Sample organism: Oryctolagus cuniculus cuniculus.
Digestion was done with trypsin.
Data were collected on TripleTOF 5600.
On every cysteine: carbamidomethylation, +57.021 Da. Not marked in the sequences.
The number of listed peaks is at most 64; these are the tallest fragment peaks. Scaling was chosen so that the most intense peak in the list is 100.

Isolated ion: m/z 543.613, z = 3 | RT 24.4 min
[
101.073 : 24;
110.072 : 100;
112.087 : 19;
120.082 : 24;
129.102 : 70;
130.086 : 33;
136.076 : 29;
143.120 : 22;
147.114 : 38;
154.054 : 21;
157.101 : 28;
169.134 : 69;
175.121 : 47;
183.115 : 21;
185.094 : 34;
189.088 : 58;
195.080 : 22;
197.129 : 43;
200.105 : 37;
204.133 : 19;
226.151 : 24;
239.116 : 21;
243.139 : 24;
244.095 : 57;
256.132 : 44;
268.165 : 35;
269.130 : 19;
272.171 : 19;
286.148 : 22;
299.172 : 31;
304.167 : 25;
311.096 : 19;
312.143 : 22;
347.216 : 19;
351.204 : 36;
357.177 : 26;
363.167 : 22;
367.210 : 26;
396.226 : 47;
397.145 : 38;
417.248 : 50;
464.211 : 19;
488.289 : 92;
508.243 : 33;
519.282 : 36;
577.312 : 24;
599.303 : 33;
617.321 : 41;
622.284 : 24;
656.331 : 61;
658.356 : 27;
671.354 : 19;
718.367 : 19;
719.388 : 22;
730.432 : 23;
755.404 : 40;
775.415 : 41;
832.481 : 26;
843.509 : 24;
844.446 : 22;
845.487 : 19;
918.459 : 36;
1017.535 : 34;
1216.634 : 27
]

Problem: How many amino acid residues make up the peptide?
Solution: Its length is 15 residues.

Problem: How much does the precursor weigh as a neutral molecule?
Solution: By the relation M = (m/z − 1.00728) × 3, M is 1627.817 Da.

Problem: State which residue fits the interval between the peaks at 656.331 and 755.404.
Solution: Taking the difference yields 99.073, in agreement with valine (V), residue mass 99.068.

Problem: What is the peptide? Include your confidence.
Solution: SEPVAQVYVHGDSLK
Posterior probability: 0.99
Alternatives: none found

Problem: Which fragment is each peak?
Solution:
  110.072 immonium H
  129.102 y1-H2O+
  130.086 y1-NH3+
  136.076 immonium Y
  147.114 y1+
  189.088 a2+
  268.165 PVA internal
  299.172 VAQ internal
  396.226 PVAQ internal
  397.145 HGDS internal
  519.282 y5+
  656.331 y6+
  658.356 y12++
  755.404 y7+
  918.459 y8+
  1017.535 y9+
  1216.634 y11+

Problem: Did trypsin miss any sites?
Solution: Missed cleavages: none.

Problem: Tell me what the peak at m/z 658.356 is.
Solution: The ion observed at m/z 658.356 is y12++. It represents the last 12 residues (VAQVYVHGDSLK), charge 2+.

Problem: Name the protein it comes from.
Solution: Long-chain-fatty-acid--CoA ligase (ACSL6, G1U500), residues 605 to 619.

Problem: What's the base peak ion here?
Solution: m/z 110.072 is immonium H: the immonium ion of histidine.